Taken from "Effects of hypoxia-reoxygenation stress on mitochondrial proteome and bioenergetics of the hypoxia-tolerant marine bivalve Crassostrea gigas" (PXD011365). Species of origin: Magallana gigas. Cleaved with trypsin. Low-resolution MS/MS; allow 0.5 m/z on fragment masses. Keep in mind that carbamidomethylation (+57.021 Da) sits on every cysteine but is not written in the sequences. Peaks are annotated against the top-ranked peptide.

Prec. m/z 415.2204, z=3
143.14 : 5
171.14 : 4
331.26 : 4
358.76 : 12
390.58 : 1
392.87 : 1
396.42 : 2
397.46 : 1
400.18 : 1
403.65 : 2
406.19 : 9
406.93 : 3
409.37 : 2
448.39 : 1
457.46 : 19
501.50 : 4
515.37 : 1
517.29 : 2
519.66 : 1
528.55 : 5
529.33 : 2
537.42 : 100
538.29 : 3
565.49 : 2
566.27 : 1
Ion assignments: 143.14 is a2, 171.14 is b2, 358.76 is y10+++, 528.55 is y10-H2O++, 537.42 is y10++ or b6
Proposed peptide: AVTHGAKDAAFR 0.45
Precursor neutral mass: 1242.639 Da